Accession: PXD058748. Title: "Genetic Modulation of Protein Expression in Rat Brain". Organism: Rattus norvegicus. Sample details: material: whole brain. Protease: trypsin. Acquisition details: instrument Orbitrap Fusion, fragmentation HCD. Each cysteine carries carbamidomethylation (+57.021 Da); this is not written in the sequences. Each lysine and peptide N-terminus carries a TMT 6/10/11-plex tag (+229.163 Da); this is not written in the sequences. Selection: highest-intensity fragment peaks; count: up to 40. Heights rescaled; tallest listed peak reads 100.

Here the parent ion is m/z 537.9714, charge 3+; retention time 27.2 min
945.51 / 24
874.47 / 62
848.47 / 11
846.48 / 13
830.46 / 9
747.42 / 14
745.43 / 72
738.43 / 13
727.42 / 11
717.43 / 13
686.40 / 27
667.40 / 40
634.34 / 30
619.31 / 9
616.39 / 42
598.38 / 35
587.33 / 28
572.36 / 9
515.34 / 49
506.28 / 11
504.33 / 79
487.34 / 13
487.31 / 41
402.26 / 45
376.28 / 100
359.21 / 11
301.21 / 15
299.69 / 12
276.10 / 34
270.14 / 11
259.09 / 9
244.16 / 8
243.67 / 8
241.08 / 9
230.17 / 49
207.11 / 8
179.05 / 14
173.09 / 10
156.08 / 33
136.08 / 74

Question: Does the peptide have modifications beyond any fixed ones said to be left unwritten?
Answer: Negative.

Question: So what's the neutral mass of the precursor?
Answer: Computed: 1610.892 Da. Method: (m/z − 1.00728) × 3.

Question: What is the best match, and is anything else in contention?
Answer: ATITEEAYQK
Reliability: 0.99
Not ruled out: none

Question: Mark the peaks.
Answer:
- y1, 376.28
- y2, 504.33
- y3, 667.40
- y4, 738.43
- b1, 301.21
- b2, 402.26
- b3, 515.34
- b4, 616.39
- b5, 745.43
- b6, 874.47
- b7, 945.51
- y2-NH3, 487.31
- y2-NH3^2+, 244.16
- b4-H2O, 598.38
- b5-H2O, 727.42
- a3, 487.34
- a5, 717.43
- a6, 846.48
- internal-EE-H2O, 241.08
- internal-EE, 259.09
- immonium Y, 136.08
- whole tag, 230.17

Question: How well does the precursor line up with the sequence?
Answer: Since the calculated m/z is 537.9713, the error works out to +0.1 ppm.